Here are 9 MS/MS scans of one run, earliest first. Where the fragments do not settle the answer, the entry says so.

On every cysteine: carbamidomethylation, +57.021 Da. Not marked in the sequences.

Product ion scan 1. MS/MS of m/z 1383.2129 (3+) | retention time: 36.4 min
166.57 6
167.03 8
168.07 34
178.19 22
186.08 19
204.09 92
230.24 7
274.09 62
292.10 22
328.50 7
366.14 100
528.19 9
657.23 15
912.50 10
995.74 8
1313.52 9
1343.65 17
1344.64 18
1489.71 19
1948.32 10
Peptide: no peptide assigned

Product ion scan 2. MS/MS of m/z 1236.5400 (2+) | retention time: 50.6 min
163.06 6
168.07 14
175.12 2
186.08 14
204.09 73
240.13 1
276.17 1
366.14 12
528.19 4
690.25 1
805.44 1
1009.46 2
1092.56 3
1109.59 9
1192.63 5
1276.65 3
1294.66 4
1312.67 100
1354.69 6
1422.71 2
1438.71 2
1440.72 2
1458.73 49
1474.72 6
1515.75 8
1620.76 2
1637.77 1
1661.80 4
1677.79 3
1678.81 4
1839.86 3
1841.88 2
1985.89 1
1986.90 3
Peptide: GSLSYLN[+1362.4808]VTR (confidence 90%)
Cleavages seen: 2 of 9
Explained peaks: ox HexNAc-2H2O (168.07), y1+ (175.12), ox HexNAc-H2O (186.08), ox HexNAc (204.09), b3-H2O+ (240.13), y2+ (276.17), ox HexHexNAc (366.14), ox Hex2HexNAc (528.19), Y0+ (1109.59), Y1+ (1312.67), Y1+Fuc+ (1458.73), Y2+ (1515.75), Y2+Fuc+ (1661.80), Y3+ (1677.79), Y3+ isotope (1678.81), Y4+ (1839.86)

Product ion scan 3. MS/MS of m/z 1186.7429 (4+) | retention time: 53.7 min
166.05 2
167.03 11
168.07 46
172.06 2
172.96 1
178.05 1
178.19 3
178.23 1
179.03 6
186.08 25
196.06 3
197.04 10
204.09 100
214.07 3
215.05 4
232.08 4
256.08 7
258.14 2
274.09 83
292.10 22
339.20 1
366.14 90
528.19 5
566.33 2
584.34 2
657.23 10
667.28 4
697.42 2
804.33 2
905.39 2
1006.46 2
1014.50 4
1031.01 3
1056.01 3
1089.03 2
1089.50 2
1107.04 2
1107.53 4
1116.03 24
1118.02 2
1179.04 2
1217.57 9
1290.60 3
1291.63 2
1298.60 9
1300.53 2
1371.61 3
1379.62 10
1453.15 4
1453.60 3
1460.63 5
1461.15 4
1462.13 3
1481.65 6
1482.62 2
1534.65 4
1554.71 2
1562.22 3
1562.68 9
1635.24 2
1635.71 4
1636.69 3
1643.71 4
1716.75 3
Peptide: VASVININPNTTHSTGSCR plus an N-glycan near 2716 Da; its composition is open (confidence 90%)
Explained peaks: ox HexNAc-2H2O (168.07), ox HexNAc-H2O (186.08), ox HexNAc (204.09), b3+ (258.14), ox NeuAc-H2O (274.09), ox NeuAc (292.10), b4-H2O+ (339.20), ox HexHexNAc (366.14), ox Hex2HexNAc (528.19), b6+ (584.34), ox HexHexNAcNeuAc (657.23), y6+ (667.28), b7+ (697.42), y7+ (804.33), y8+ (905.39), Y0++ (1014.50), Y1++ (1116.03), Y2++ (1217.57), Y2+Fuc++ (1290.60), Y3++ (1298.60), Y4++ (1379.62)

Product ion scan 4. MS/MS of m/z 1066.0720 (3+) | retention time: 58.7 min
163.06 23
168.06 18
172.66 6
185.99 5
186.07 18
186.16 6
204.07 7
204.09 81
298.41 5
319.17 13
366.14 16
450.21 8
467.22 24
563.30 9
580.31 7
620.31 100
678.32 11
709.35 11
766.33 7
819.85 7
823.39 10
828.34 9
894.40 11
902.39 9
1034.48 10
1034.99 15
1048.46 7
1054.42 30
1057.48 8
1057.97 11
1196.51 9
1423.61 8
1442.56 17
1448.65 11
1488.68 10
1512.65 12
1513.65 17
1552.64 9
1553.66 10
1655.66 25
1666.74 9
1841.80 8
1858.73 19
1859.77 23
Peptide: N[+1540.5285]VCDICTDDLMGSR (confidence 90%)
Cleavages seen: 7 of 13
Explained peaks: ox HexNAc-2H2O (168.06), ox HexNAc-H2O (186.07), ox HexNAc (204.09), y3+ (319.17), ox HexHexNAc (366.14), y4+ (450.21), y5+ (563.30), y6+ (678.32), Y0++ (828.34), y8+ (894.40), y9+ (1054.42), y12+ (1442.56), Y0+ (1655.66), Y1+ (1858.73)

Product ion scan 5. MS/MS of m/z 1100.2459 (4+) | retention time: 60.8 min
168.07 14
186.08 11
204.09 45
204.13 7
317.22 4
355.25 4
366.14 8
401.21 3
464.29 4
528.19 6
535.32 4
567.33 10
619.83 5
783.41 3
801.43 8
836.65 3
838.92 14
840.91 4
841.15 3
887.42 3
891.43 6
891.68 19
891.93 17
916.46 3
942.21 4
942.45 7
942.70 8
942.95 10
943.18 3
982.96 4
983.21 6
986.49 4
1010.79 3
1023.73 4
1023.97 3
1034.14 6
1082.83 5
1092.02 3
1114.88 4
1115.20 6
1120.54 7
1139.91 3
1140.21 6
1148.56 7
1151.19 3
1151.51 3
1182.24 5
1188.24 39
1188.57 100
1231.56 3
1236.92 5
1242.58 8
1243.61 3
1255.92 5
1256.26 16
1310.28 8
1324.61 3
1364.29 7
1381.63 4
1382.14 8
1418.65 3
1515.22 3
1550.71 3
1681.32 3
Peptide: VVRPDSELGERPPEDN[+1038.3751]QSFQYDHEAFLGK (confidence 90%)
Cleavages seen: 11 of 28
Explained peaks: ox HexNAc-2H2O (168.07), ox HexNAc-H2O (186.08), ox HexNAc (204.09), y2+ (204.13), y3+ (317.22), b3+ (355.25), ox HexHexNAc (366.14), y7++ (401.21), y4+ (464.29), ox Hex2HexNAc (528.19), y5+ (535.32), b5+ (567.33), b11++ (619.83), b7+ (783.41), y7+ (801.43), b15++ (838.92), b16-NH3++ (887.42), Y1++++ (891.43), Y1++++ isotope (891.68), Y1++++ 2nd isotope (891.93), y8+ (916.46), Y2++++ (942.21), Y0+++ (1120.54), Y1+++ (1188.24), Y1+++ isotope (1188.57), Y1+Fuc+++ (1236.92), Y2+++ (1255.92), Y2+++ isotope (1256.26)

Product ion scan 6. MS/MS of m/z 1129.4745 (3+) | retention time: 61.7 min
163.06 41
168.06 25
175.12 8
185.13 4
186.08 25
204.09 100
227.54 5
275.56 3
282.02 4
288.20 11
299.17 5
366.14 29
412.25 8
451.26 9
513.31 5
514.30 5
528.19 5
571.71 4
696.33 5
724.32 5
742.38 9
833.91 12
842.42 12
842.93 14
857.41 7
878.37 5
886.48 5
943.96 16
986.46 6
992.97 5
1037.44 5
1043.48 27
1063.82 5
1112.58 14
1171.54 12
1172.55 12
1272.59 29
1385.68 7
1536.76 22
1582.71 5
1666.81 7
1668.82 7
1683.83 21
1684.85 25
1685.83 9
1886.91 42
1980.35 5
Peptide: LAN[+1702.5813]LTQGEDQYYLR (confidence 90%)
Cleavages seen: 11 of 13
Explained peaks: ox HexNAc-2H2O (168.06), y1+ (175.12), b2+ (185.13), ox HexNAc-H2O (186.08), ox HexNAc (204.09), y2+ (288.20), b3+ (299.17), ox HexHexNAc (366.14), b4+ (412.25), y3+ (451.26), b5+ (513.31), ox Hex2HexNAc (528.19), y5+ (742.38), Y0++ (842.42), Y0++ isotope (842.93), y6+ (857.41), Y1++ (943.96), y7+ (986.46), y8+ (1043.48), y9+ (1171.54), y9+ isotope (1172.55), y10+ (1272.59), y11+ (1385.68), Y0+ (1683.83), Y0+ isotope (1684.85), Y1+ (1886.91)

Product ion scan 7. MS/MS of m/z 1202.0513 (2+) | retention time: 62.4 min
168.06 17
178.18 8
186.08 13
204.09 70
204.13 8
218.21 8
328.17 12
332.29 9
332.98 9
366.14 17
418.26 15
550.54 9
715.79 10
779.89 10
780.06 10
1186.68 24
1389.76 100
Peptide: NNVITLN[+1216.4229]ITGK (confidence 90%)
Cleavages seen: 3 of 10
Explained peaks: ox HexNAc-2H2O (168.06), ox HexNAc-H2O (186.08), ox HexNAc (204.09), y2+ (204.13), b3+ (328.17), ox HexHexNAc (366.14), y4+ (418.26), Y0+ (1186.68), Y1+ (1389.76)

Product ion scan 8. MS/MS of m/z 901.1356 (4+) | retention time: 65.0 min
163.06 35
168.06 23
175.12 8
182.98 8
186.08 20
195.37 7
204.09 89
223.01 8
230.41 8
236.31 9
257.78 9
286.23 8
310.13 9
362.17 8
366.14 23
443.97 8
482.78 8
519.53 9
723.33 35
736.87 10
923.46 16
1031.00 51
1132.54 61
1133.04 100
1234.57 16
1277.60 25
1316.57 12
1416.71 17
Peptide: N[+1540.5285]ESDKAPWPLSLPGCPHR (confidence 90%)
Cleavages seen: 3 of 17
Explained peaks: ox HexNAc-2H2O (168.06), y1+ (175.12), ox HexNAc-H2O (186.08), ox HexNAc (204.09), y6++ (362.17), ox HexHexNAc (366.14), y6+ (723.33), Y0++ (1031.00), Y1++ (1132.54), Y1++ isotope (1133.04), y12+ (1416.71)

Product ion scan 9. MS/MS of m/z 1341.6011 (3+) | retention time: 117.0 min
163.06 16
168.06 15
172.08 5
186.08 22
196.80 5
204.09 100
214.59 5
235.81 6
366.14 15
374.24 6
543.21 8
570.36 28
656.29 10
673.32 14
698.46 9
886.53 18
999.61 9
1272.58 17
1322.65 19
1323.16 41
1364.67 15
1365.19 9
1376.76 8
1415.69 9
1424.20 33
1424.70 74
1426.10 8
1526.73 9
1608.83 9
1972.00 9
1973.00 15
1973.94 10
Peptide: TSQEN[+1378.4757]ISFETMYDVLSTKPVLNK (confidence 90%)
Cleavages seen: 7 of 22
Explained peaks: ox HexNAc-2H2O (168.06), ox HexNAc-H2O (186.08), ox HexNAc (204.09), ox HexHexNAc (366.14), y3+ (374.24), b5-NH3+ (543.21), y5+ (570.36), b6-NH3+ (656.29), b6+ (673.32), y6+ (698.46), y8+ (886.53), y9+ (999.61), Y0++ (1322.65), Y0++ isotope (1323.16), y12+ (1376.76), Y1++ (1424.20), Y1++ isotope (1424.70), y17+ (1972.00), y17+ isotope (1973.00)

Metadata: The sample analysed here came from Homo sapiens. Recorded for this sample: material: retinal pigment epithelium, organelle-enriched fraction; clinical group: early AMD (Minnesota Grading System stage 2). The enzyme used for digestion was trypsin. Measurements were performed with Orbitrap Fusion Lumos as the instrument.